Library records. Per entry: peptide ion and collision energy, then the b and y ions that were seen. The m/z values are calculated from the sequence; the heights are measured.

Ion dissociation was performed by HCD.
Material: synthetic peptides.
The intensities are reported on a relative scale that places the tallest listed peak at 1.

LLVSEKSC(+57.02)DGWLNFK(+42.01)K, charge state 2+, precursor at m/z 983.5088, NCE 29
147.11;0.200 <y1> | 227.18;1.000 <b2> | 317.22;0.770 <y2> | 326.24;0.240 <b3> | 413.28;0.120 <b4> | 464.29;0.480 <y3> | 542.32;0.120 <b5> | 578.33;0.590 <y4> | 670.41;0.070 <b6> | 691.41;0.350 <y5>
712.85;0.120 <y11++> | 757.45;0.070 <b7> | 777.37;0.080 <y12++> | 820.89;0.540 <y13++> | 870.42;0.580 <y14++> | 926.97;0.110 <y15++> | 934.51;0.730 <y7> | 1032.50;0.450 <b9> | 1049.54;0.090 <y8> | 1209.57;0.470 <y9>
1275.60;0.120 <b11> | 1296.60;0.990 <y10> | 1424.70;0.470 <y11> | 1553.74;0.100 <y12> | 1640.77;0.270 <y13>

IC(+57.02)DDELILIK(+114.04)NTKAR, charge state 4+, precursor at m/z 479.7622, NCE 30
175.12;0.050 <y1> | 246.16;0.040 <y2> | 274.12;0.060 <b2> | 353.22;0.050 <y8+++> | 374.25;0.030 <y3> | 389.15;0.030 <b3> | 390.92;0.020 <y9+++> | 416.24;0.330 <y6++> | 472.79;0.560 <y7++> | 475.30;0.050 <y4>
504.18;0.070 <b4> | 529.33;1.000 <y8++> | 585.87;0.310 <y9++> | 589.34;0.200 <y5> | 601.65;0.010 <y14+++> | 633.22;0.320 <b5> | 642.41;0.040 <y10++> | 706.93;0.010 <y11++> | 746.30;0.150 <b6> | 764.45;0.020 <y12++>
831.48;0.210 <y6> | 859.39;0.020 <b7> | 944.56;0.060 <y7> | 1057.65;0.020 <y8>

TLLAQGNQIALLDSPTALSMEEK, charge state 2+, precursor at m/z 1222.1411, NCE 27
147.11;0.040 <y1> | 215.14;0.230 <b2> | 276.16;0.080 <y2> | 328.22;0.230 <b3> | 399.26;0.170 <b4> | 405.20;0.100 <y3> | 527.32;0.150 <b5> | 536.24;0.160 <y4> | 584.34;0.040 <b6> | 623.27;0.670 <y5>
698.38;0.150 <b7> | 736.35;0.200 <y6> | 807.39;0.160 <y7> | 809.42;0.200 <y15++> | 826.44;0.310 <b8> | 939.53;0.460 <b9> | 1005.49;0.560 <y9> | 1010.56;0.260 <b10> | 1023.01;0.130 <y19++> | 1058.53;0.080 <y20++>
1092.52;0.680 <y10> | 1115.08;0.050 <y21++> | 1123.65;0.240 <b11> | 1207.55;0.920 <y11> | 1236.73;0.100 <b12> | 1320.64;0.870 <y12> | 1351.76;0.060 <b13> | 1433.72;0.590 <y13> | 1504.76;1.000 <y14> | 1617.84;0.360 <y15>
1745.90;0.090 <y16> | 1859.94;0.100 <y17> | 1916.96;0.140 <y18>

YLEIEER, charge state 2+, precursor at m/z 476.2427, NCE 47
175.12;1.000 <y1> | 277.15;0.060 <b2> | 304.16;0.650 <y2> | 433.20;0.130 <y3> | 546.29;0.220 <y4> | 675.33;0.240 <y5> | 788.41;0.070 <y6>